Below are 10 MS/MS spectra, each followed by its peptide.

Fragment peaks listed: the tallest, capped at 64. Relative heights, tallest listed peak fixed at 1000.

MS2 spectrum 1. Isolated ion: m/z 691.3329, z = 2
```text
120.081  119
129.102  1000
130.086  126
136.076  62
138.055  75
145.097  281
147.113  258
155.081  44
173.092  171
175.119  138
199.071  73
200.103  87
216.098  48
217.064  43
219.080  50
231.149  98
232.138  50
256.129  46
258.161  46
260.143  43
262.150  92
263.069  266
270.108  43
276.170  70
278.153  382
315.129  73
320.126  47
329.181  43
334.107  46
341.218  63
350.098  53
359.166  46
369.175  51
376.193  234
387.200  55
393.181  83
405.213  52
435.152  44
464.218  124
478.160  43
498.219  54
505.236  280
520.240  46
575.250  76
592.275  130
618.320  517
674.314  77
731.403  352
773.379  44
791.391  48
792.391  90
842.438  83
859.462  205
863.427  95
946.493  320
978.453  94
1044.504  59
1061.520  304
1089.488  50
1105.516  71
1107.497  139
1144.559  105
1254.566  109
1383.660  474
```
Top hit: TAM[Oxidation]DSQILENSR as its M+1 isotope
Chance of being right: 90%
Lower-ranked matches: none in contention
Neutral mass: 1380.651 Da (M+1 peak)
Stretches of unproven order: T1-A2
Labelled peaks:
- 145.097: a(2)
- 155.081: b(2)-H2O
- 173.092: b(2)
- 175.119: y(1)
- 256.129: b(3)-CH4SO
- 262.150: y(2)
- 320.126: b(3)
- 329.181: internal-SQI
- 334.107: internal-AM[Oxidation]D
- 350.098: internal-M[Oxidation]DS
- 359.166: y(3)-NH3
- 376.193: y(3)
- 435.152: b(4)
- 478.160: internal-M[Oxidation]DSQ
- 505.236: y(4)
- 618.320: y(5)
- 731.403: y(6)
- 842.438: y(7)-NH3
- 859.462: y(7)
- 946.493: y(8)
- 1061.520: y(9)
- 1144.559: y(10)-CH4SO

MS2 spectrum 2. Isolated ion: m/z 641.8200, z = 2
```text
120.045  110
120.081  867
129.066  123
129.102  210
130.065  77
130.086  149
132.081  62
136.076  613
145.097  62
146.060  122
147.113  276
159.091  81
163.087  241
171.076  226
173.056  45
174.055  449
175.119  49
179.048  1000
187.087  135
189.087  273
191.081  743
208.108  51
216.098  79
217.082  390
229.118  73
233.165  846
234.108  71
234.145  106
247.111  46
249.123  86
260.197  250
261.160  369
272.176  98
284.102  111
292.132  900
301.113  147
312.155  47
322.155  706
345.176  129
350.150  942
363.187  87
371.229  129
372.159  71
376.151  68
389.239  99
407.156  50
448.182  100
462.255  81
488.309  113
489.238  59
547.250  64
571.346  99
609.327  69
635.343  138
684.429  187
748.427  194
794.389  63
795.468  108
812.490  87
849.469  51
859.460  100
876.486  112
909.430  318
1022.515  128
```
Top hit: TDW[Trp->Kynurenin]QLM[Oxidation]VELK
Chance of being right: 90%
Lower-ranked matches: none in contention
Neutral mass: 1281.625 Da
Stretches of unproven order: T1-D2
Labelled peaks:
- 129.102: y(1)-H2O
- 130.086: y(1)-NH3
- 147.113: y(1)
- 159.091: W immonium
- 189.087: a(2)
- 217.082: b(2)
- 260.197: y(2)
- 371.229: y(3)-H2O
- 389.239: y(3)
- 407.156: b(3)
- 488.309: y(4)
- 571.346: y(5)-CH4SO
- 635.343: y(5)
- 684.429: y(6)-CH4SO
- 748.427: y(6)
- 812.490: y(7)-CH4SO
- 859.460: y(7)-NH3
- 876.486: y(7)

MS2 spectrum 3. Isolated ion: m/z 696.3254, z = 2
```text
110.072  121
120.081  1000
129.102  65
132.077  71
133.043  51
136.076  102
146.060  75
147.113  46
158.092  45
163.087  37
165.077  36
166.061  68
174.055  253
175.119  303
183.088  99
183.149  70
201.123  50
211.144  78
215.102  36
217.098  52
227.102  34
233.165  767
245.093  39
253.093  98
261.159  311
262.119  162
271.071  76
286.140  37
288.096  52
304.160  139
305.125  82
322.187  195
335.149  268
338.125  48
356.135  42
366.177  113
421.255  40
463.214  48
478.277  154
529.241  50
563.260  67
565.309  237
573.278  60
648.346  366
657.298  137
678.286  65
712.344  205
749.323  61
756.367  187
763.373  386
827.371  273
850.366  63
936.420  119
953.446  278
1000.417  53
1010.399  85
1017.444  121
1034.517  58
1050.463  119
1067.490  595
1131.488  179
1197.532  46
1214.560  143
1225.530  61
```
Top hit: IFNW[Trp->Kynurenin]DM[Oxidation]SGVFR
Chance of being right: 90%
Lower-ranked matches: none in contention
Neutral mass: 1390.636 Da
Stretches of unproven order: I1-F2
Labelled peaks:
- 120.081: F immonium
- 158.092: y(1)-NH3
- 175.119: y(1)
- 233.165: a(2)
- 261.159: b(2)
- 262.119: internal-FN
- 305.125: internal-NW[Trp->Kynurenin]
- 322.187: y(2)
- 421.255: y(3)
- 478.277: y(4)
- 565.309: y(5)
- 648.346: y(6)-CH4SO
- 712.344: y(6)
- 763.373: y(7)-CH4SO
- 827.371: y(7)
- 953.446: y(8)-CH4SO
- 1000.417: y(8)-NH3
- 1017.444: y(8)
- 1067.490: y(9)-CH4SO
- 1131.488: y(9)
- 1214.560: y(10)-CH4SO

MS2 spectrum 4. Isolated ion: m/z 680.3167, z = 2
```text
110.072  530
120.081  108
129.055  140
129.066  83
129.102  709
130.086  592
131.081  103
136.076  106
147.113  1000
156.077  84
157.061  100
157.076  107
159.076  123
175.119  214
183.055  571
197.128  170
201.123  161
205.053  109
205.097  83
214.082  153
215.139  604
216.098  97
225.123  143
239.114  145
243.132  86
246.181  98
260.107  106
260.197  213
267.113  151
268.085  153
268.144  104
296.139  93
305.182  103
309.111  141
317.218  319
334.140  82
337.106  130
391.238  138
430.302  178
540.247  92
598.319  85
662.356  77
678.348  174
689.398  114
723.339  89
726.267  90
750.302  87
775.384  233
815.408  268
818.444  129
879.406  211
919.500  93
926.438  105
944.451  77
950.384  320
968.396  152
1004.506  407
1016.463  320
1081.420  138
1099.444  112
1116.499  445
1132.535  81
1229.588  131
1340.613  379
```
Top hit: ELGDEHSAEMLK as its M+1 isotope
Chance of being right: 99%
Lower-ranked matches: none in contention
Neutral mass: 1358.619 Da (M+1 peak)
Stretches of unproven order: G3-D4, S7-E9
Labelled peaks:
- 110.072: H immonium
- 129.102: y(1)-H2O
- 130.086: y(1)-NH3
- 131.081: internal-SA-CO
- 147.113: y(1)
- 159.076: internal-SA
- 215.139: a(2)
- 225.123: b(2)-H2O
- 243.132: b(2)
- 260.197: y(2)
- 391.238: y(3)
- 678.348: y(6)
- 750.302: b(7)-H2O
- 815.408: y(7)
- 926.438: y(8)-H2O
- 944.451: y(8)
- 950.384: b(9)-H2O
- 968.396: b(9)
- 1081.420: b(10)-H2O
- 1099.444: b(10)
- 1116.499: y(10)
- 1229.588: y(11)

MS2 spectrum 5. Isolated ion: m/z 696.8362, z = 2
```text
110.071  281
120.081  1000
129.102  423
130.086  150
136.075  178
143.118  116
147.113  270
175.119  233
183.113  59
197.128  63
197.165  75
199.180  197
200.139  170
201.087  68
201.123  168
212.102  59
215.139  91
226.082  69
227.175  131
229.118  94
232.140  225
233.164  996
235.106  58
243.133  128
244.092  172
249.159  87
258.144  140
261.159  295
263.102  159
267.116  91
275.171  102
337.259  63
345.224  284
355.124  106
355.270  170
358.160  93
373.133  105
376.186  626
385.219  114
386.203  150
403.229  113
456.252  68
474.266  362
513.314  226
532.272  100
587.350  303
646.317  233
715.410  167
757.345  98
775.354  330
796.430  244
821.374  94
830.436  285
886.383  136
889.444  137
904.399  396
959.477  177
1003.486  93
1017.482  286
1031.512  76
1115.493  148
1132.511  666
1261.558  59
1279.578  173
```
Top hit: IFDLEENEQQK
Chance of being right: 99%
Lower-ranked matches: none in contention
Neutral mass: 1391.658 Da
Stretches of unproven order: none
Labelled peaks:
- 120.081: F immonium
- 129.102: y(1)-H2O
- 130.086: y(1)-NH3
- 147.113: y(1)
- 201.123: internal-DL-CO
- 215.139: internal-LE-CO
- 226.082: internal-EN-H2O
- 229.118: internal-DL
- 233.164: a(2)
- 235.106: internal-FD-CO
- 243.133: internal-LE
- 244.092: internal-EN
- 258.144: y(2)-NH3
- 261.159: b(2)
- 263.102: internal-FD
- 275.171: y(2)
- 355.124: internal-EEN-H2O
- 358.160: internal-DLE
- 373.133: internal-EEN
- 376.186: b(3)
- 385.219: y(3)-H2O
- 386.203: y(3)-NH3
- 403.229: y(3)
- 532.272: y(4)
- 646.317: y(5)
- 757.345: y(6)-H2O
- 775.354: y(6)
- 886.383: y(7)-H2O
- 904.399: y(7)
- 1017.482: y(8)
- 1115.493: y(9)-NH3
- 1132.511: y(9)
- 1261.558: y(10)-H2O
- 1279.578: y(10)

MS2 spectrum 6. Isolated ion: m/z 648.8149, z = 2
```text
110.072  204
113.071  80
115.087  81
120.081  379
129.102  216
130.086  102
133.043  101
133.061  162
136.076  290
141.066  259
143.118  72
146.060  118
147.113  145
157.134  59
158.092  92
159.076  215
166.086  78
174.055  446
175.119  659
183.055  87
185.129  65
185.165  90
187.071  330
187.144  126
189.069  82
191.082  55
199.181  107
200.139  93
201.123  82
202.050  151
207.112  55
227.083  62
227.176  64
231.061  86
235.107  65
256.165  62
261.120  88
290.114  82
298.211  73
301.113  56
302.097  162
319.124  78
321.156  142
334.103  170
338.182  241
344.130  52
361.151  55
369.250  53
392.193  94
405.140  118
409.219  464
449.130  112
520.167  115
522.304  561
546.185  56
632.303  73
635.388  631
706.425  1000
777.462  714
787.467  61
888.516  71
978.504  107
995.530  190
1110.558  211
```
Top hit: ADDW[Dioxidation]AALLAYR
Chance of being right: 90%
Lower-ranked matches: none in contention
Neutral mass: 1295.615 Da
Stretches of unproven order: A1-D2
Labelled peaks:
- 136.076: Y immonium
- 157.134: internal-AL-CO
- 158.092: y(1)-NH3
- 159.076: a(2)
- 175.119: y(1)
- 185.129: internal-AL
- 187.071: b(2)
- 199.181: internal-LL-CO
- 207.112: internal-AY-CO
- 227.176: internal-LL
- 231.061: internal-DD
- 235.107: internal-AY
- 256.165: internal-AAL
- 290.114: internal-W[Dioxidation]A
- 298.211: internal-ALL
- 302.097: b(3)
- 321.156: y(2)-NH3
- 334.103: internal-DW[Dioxidation]
- 338.182: y(2)
- 361.151: internal-W[Dioxidation]AA
- 369.250: internal-AALL
- 392.193: y(3)-NH3
- 405.140: internal-DW[Dioxidation]A
- 409.219: y(3)
- 449.130: internal-DDW[Dioxidation]
- 520.167: b(4)
- 522.304: y(4)
- 635.388: y(5)
- 706.425: y(6)
- 777.462: y(7)
- 978.504: y(8)-NH3
- 995.530: y(8)
- 1110.558: y(9)

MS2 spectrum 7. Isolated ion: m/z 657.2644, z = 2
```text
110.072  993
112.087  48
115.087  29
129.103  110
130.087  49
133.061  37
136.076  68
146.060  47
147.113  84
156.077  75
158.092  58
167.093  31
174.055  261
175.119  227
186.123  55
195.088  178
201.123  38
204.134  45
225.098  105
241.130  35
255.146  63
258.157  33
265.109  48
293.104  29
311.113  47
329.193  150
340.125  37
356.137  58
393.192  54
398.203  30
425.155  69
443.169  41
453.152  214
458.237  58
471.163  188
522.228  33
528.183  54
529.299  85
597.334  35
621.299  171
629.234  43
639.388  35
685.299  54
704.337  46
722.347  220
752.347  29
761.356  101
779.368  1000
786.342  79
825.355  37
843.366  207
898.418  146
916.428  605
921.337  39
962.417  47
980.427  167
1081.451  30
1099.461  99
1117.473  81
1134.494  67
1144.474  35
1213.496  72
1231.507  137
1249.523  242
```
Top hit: DW[Dioxidation]HGTYEAM[Oxidation]R
Chance of being right: 90%
Lower-ranked matches: none in contention
Neutral mass: 1312.514 Da
Stretches of unproven order: D1-W2, Y6-E7, A8-M9
Labelled peaks:
- 110.072: H immonium
- 112.087: R-NH3 immonium
- 136.076: Y immonium
- 158.092: y(1)-NH3
- 175.119: y(1)
- 258.157: y(2)-CH4SO
- 329.193: y(3)-CH4SO
- 393.192: y(3)
- 443.169: a(3)
- 453.152: b(3)-H2O
- 458.237: y(4)-CH4SO
- 471.163: b(3)
- 528.183: b(4)
- 621.299: y(5)-CH4SO
- 629.234: b(5)
- 685.299: y(5)
- 722.347: y(6)-CH4SO
- 779.368: y(7)-CH4SO
- 786.342: y(6)
- 825.355: y(7)-H2O
- 843.366: y(7)
- 916.428: y(8)-CH4SO
- 921.337: b(7)
- 962.417: y(8)-H2O
- 980.427: y(8)
- 1134.494: y(9)-CH4SO

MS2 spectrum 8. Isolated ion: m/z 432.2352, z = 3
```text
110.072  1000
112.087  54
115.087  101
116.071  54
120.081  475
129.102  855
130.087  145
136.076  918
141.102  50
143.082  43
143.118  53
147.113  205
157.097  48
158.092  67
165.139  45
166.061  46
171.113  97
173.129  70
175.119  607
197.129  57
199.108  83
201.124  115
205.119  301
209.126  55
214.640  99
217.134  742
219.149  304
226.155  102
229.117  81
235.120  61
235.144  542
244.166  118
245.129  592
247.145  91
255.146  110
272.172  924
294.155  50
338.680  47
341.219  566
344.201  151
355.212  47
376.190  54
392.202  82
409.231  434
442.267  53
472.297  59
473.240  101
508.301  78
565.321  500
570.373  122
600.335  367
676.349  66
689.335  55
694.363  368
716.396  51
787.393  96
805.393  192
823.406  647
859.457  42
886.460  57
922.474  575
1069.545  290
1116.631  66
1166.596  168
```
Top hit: KPFVEEGVHPR
Chance of being right: 99%
Lower-ranked matches: none in contention
Neutral mass: 1293.684 Da
Stretches of unproven order: none
Labelled peaks:
- 110.072: H immonium
- 112.087: R-NH3 immonium
- 120.081: F immonium
- 129.102: internal-GV-CO
- 157.097: internal-GV
- 158.092: y(1)-NH3
- 175.119: y(1)
- 201.124: internal-VE-CO
- 205.119: y(3)(2+)
- 209.126: b(2)-NH3
- 217.134: internal-PF-CO
- 219.149: internal-FV-CO
- 226.155: b(2)
- 229.117: internal-VE
- 235.120: internal-HP
- 245.129: internal-PF
- 247.145: internal-FV
- 255.146: y(2)-NH3
- 272.172: y(2)
- 294.155: internal-GVH
- 338.680: y(6)-H2O(2+)
- 355.212: b(3)-H2O
- 376.190: internal-FVE
- 392.202: y(3)-NH3
- 409.231: y(3)
- 472.297: b(4)
- 473.240: internal-PFVE
- 508.301: y(4)
- 565.321: y(5)
- 676.349: y(6)-H2O
- 694.363: y(6)
- 787.393: b(7)
- 805.393: y(7)-H2O
- 823.406: y(7)
- 886.460: b(8)
- 922.474: y(8)
- 1069.545: y(9)
- 1166.596: y(10)

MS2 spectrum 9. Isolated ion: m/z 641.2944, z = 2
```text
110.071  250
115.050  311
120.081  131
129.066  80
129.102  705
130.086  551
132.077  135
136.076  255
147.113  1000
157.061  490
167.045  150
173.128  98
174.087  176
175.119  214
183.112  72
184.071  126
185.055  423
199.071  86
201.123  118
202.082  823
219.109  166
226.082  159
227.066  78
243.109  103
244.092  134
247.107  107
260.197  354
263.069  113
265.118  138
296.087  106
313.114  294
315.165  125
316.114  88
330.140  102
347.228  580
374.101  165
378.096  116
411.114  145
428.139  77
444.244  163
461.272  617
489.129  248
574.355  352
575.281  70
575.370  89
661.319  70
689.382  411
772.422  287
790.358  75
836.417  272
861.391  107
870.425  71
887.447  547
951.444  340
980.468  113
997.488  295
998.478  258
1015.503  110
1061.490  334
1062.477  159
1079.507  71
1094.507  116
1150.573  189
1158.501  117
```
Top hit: SNQDM[Oxidation]DLNSLK as its M+1 isotope
Chance of being right: 99%
Lower-ranked matches: none in contention
Neutral mass: 1280.574 Da (M+1 peak)
Stretches of unproven order: S1-N2
Labelled peaks:
- 129.102: y(1)-H2O
- 130.086: y(1)-NH3
- 147.113: y(1)
- 173.128: internal-SL-CO
- 174.087: a(2)
- 183.112: internal-SL-H2O
- 184.071: b(2)-H2O
- 185.055: b(2)-NH3
- 201.123: internal-SL
- 202.082: b(2)
- 243.109: internal-NQ
- 244.092: internal-QD
- 260.197: y(2)
- 263.069: internal-DM[Oxidation]
- 313.114: b(3)-NH3
- 315.165: internal-LNS
- 330.140: b(3)
- 347.228: y(3)
- 378.096: internal-DM[Oxidation]D
- 428.139: b(4)-NH3
- 444.244: y(4)-NH3
- 461.272: y(4)
- 574.355: y(5)
- 689.382: y(6)
- 772.422: y(7)-CH4SO
- 836.417: y(7)
- 887.447: y(8)-CH4SO
- 951.444: y(8)
- 1015.503: y(9)-CH4SO
- 1061.490: y(9)-H2O
- 1062.477: y(9)-NH3
- 1079.507: y(9)

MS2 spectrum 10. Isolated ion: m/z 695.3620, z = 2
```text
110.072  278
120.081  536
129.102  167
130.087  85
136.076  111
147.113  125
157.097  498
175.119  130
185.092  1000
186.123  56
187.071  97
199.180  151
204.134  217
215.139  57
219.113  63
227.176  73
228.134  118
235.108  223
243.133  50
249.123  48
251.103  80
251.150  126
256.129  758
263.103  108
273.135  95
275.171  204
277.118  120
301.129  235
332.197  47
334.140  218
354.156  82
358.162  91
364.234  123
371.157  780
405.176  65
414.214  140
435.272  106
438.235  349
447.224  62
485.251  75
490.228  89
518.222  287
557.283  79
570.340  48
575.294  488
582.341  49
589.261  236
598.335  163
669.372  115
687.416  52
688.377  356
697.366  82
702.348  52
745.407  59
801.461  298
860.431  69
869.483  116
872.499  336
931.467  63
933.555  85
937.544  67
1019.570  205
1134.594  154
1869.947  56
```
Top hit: [Formyl]-GVADFAIIHYAGK
Chance of being right: 90%
Lower-ranked matches: none in contention
Neutral mass: 1388.709 Da
Stretches of unproven order: G1-V2
Labelled peaks:
- 110.072: H immonium
- 120.081: F immonium
- 129.102: y(1)-H2O
- 130.087: y(1)-NH3
- 136.076: Y immonium
- 147.113: y(1)
- 157.097: a(2)
- 185.092: b(2)
- 186.123: y(2)-H2O
- 187.071: internal-AD
- 199.180: internal-II-CO
- 204.134: y(2)
- 219.113: internal-FA
- 227.176: internal-II
- 228.134: a(3)
- 235.108: internal-YA
- 251.150: internal-IH
- 256.129: b(3)
- 263.103: internal-DF
- 273.135: internal-HY-CO
- 275.171: y(3)
- 301.129: internal-HY
- 332.197: internal-FAI
- 334.140: internal-ADF
- 364.234: internal-IIH
- 371.157: b(4)
- 405.176: internal-ADFA
- 414.214: internal-IHY
- 435.272: internal-AIIH
- 438.235: y(4)
- 447.224: internal-DFAI
- 485.251: internal-IHYA
- 490.228: a(5)
- 518.222: b(5)
- 575.294: y(5)
- 589.261: b(6)
- 688.377: y(6)
- 702.348: b(7)
- 801.461: y(7)
- 872.499: y(8)
- 1019.570: y(9)
- 1134.594: y(10)

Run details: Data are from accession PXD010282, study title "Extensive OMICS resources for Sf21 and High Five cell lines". Species listed for the study: Spodoptera frugiperda and Trichoplusia ni. The protease here was trypsin. Processing: isotope clusters collapsed and converted to charge 1; other peaks left as measured.